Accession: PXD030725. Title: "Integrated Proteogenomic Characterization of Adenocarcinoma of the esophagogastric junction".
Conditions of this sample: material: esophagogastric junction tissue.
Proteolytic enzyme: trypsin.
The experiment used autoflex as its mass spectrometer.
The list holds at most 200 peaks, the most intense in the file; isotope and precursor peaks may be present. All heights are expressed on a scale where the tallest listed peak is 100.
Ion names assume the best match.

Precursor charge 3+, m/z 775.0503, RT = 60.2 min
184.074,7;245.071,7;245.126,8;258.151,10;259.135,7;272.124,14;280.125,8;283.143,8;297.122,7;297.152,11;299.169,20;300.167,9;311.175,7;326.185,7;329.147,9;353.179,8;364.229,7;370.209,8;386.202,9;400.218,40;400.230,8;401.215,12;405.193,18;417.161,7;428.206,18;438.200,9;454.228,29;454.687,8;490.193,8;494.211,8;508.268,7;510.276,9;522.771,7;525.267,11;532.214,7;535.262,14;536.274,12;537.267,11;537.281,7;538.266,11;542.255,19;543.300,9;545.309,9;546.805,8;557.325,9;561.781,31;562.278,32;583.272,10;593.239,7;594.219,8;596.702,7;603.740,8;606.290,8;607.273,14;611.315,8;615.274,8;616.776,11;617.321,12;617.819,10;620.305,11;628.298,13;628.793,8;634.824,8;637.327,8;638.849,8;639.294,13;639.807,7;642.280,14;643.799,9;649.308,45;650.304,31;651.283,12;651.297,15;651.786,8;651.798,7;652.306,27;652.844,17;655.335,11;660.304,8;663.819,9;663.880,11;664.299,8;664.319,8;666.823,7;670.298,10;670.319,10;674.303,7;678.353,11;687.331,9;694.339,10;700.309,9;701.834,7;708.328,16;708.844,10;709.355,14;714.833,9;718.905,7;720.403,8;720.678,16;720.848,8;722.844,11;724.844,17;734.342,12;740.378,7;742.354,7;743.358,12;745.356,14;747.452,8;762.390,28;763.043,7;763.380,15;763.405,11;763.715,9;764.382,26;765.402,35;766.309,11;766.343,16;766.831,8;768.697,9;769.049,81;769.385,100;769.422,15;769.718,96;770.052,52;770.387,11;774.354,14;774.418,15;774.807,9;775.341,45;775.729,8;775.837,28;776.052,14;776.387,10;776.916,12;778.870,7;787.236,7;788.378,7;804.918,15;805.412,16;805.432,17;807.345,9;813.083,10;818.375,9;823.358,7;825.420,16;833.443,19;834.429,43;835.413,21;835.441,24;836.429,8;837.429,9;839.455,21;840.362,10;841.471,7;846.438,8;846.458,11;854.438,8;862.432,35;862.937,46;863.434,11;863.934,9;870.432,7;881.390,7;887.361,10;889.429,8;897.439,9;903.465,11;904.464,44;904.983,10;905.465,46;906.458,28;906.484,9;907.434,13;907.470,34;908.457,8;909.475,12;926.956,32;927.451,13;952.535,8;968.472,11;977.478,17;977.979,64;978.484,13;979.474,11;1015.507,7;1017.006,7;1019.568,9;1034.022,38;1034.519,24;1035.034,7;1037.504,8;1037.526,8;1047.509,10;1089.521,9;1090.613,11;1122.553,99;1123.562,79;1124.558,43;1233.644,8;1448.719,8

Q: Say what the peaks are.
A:
b3-NH3: 353.18
b3: 370.21
y3: 405.19
b4-NH3: 454.23
y4: 542.26
y9++: 545.31
b5-NH3: 583.27
y5-H2O: 637.33
y5: 655.34
y12++: 718.91
b13-NH3++: 734.34
precursor-H2O+++: 769.05
precursor-H2O+++ M+1: 769.39
precursor-H2O+++ M+2: 769.72
precursor-H2O+++ M+3: 770.05
y14++: 804.92
y7: 839.46
y15++: 862.43
y15++ M+1: 862.94
y15++ M+2: 863.43
y15++ M+3: 863.93
b8: 887.36
y16++: 926.96
y16++ M+1: 927.45
y8: 952.54
y17-H2O++: 968.47
y17++: 977.48
b18-H2O++: 1015.51
y18++: 1034.02
y18++ M+1: 1034.52
y19-NH3++: 1089.52

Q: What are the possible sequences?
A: QQLTEDGDSFLHLAIIHEEK - 99%

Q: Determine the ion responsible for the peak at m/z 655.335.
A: The peak at m/z 655.335 belongs to y5, i.e. the last 5 residues (IHEEK), charge 1+.